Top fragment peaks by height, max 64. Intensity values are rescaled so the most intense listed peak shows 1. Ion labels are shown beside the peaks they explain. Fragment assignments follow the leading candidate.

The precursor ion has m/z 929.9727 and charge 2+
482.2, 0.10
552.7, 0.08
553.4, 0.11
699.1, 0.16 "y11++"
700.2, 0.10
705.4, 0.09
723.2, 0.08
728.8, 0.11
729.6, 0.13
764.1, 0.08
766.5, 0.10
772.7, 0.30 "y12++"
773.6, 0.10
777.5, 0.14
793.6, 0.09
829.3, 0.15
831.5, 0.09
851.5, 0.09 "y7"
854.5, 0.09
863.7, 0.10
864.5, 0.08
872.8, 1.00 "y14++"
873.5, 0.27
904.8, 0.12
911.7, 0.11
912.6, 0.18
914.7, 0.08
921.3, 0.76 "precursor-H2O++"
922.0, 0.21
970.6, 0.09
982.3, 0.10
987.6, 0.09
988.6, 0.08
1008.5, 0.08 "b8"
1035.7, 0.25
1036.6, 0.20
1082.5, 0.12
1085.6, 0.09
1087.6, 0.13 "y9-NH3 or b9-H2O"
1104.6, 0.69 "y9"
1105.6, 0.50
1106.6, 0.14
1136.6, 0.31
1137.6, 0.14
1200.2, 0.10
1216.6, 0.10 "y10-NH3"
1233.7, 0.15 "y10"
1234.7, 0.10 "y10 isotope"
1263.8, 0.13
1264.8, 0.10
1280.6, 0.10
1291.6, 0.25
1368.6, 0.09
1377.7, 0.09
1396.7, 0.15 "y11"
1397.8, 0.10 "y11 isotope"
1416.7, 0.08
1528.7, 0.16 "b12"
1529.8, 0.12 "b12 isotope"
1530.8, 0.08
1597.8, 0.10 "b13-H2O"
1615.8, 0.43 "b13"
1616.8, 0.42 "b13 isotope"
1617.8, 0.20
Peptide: DSIFYEPRPFYLSPK
Est. probability: 0.99
PTMs: none | Elemental formula: C90H127N19O24 | Calculated mass: 1857.9301 Da | Precursor error: +0.4 ppm | Matched intensity: 45% | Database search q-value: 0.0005 | Measured neutral mass: 1857.931 Da

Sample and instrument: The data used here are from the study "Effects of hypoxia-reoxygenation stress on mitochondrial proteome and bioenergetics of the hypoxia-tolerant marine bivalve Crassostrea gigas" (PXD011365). The analysed material came from Magallana gigas. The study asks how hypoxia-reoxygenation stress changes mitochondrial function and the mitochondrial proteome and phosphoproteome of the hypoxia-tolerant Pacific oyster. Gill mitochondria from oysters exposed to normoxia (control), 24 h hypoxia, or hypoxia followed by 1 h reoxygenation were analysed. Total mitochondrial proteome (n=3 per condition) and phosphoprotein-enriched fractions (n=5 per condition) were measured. Sample details: material: gill mitochondria; extract: phosphoprotein-enriched mitochondrial proteins. Protease for the digest: trypsin. MS2 resolution: low (0.5 m/z tolerance).